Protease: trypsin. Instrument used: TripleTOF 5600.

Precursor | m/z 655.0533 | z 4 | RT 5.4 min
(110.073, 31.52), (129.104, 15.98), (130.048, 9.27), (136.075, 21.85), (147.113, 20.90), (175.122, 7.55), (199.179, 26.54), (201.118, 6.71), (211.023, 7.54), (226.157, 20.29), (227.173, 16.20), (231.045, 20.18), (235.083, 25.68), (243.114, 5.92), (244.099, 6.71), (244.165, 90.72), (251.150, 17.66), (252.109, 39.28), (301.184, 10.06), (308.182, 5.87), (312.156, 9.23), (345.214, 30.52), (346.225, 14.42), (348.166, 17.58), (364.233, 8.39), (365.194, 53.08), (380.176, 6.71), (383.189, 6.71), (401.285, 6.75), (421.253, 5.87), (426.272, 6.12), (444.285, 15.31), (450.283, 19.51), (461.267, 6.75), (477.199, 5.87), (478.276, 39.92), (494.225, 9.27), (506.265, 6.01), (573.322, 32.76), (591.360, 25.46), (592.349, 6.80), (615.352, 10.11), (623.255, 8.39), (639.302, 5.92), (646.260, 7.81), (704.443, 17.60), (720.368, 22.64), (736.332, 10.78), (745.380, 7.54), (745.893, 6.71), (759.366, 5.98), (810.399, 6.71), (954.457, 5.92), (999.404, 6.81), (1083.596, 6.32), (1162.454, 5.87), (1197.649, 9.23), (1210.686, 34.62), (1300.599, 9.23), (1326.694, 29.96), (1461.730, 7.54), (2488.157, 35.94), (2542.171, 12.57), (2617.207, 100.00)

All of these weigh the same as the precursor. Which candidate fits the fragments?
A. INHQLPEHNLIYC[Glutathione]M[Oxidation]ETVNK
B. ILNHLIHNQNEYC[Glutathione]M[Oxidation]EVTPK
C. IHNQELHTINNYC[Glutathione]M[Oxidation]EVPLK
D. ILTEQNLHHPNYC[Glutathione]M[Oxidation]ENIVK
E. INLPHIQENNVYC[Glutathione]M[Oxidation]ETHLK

B; ILNHLIHNQNEYC[Glutathione]M[Oxidation]EVTPK. Looking at matched b and y ions, we get 3 for A, 16 for B, 3 for C, 2 for D and 1 for E.

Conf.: 0.90
Matched peaks: 147.113 -> y1, 244.165 -> y2, 345.214 -> y3, 444.285 -> y4, 573.322 -> y5, 720.368 -> y6, 646.260 -> y8²⁺, 227.173 -> b2, 478.276 -> b4, 591.360 -> b5, 704.443 -> b6, 421.253 -> b7²⁺, 1083.596 -> b9, 1197.649 -> b10, 1326.694 -> b11, 745.380 -> b12²⁺, 226.157 -> y2-H2O, 426.272 -> y4-H2O, 199.179 -> a2, 450.283 -> a4, 251.150 -> HL internal, 252.109 -> NH internal, 364.233 -> HLI internal, 365.194 -> LNH internal, 477.199 -> M[Oxidation]EVT internal, 110.073 -> imm. H, 136.075 -> imm. Y